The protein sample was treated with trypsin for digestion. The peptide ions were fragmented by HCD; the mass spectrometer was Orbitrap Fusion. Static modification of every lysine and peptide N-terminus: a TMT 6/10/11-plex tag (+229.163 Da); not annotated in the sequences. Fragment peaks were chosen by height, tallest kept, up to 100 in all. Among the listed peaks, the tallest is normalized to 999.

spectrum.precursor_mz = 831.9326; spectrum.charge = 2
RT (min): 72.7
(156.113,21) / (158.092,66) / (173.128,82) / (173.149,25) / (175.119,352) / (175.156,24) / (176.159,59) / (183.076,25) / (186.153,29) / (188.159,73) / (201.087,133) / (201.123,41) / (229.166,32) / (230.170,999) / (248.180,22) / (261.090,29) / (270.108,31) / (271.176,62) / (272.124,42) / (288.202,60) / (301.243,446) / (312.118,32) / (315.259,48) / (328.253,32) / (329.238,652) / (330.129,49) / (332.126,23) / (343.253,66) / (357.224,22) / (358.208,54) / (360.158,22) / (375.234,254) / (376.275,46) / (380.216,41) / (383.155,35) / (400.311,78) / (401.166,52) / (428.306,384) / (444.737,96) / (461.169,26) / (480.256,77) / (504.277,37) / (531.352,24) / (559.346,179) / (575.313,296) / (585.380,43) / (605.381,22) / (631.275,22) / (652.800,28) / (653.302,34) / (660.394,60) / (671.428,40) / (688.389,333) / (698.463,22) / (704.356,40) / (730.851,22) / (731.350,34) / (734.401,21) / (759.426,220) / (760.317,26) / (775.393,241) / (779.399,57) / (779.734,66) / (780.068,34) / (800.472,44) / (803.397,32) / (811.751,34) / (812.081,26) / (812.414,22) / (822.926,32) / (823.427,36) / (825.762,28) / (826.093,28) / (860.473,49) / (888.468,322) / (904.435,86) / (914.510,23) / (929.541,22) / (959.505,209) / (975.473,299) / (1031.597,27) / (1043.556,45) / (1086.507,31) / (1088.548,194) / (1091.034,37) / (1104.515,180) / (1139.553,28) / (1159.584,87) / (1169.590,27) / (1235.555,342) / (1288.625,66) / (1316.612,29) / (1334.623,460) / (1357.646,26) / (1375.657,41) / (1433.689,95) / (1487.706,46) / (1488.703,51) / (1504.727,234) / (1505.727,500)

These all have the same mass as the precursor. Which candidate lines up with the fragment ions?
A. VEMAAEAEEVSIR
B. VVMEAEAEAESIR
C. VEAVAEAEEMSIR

B
Counting the matched b and y ions gives 7 for A, 23 for B and 7 for C.

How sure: very strong, 99%
Peak assignments: whole tag at 230.170, b1 at 329.238, y12 at 1334.623, a1 at 301.243, b2 at 428.306, y1 at 175.119, y11 at 1235.555, b4 at 688.389, b6 at 888.468, y9 at 975.473, y5 at 575.313, y3 at 375.234, y7 at 775.393, b5 at 759.426, b7 at 959.505, b8 at 1088.548, y10 at 1104.515, b3 at 559.346, int. EA at 201.087, b9 at 1159.584, y8 at 904.435, int. SI-CO at 173.128, a2 at 400.311, b10 at 1288.625, y1-NH3 at 158.092, y2-NH3 at 271.176, a4 at 660.394, y2 at 288.202, y3-NH3 at 358.208, int. EAEA at 401.166, a6 at 860.473, int. EAE at 330.129, int. AEA at 272.124, int. SI at 201.123, b11 at 1375.657, y6 at 704.356, y4 at 504.277, prec-H2O^2 iso1 at 823.427, int. EAE-H2O at 312.118, prec-H2O^2 at 822.926, y10-H2O at 1086.507, int. ME at 261.090, y12-H2O at 1316.612, int. MEAE at 461.169, b11-H2O at 1357.646, int. EA-H2O at 183.076, a3 at 531.352, int. MEA at 332.126, y3-H2O at 357.224, int. VME at 360.158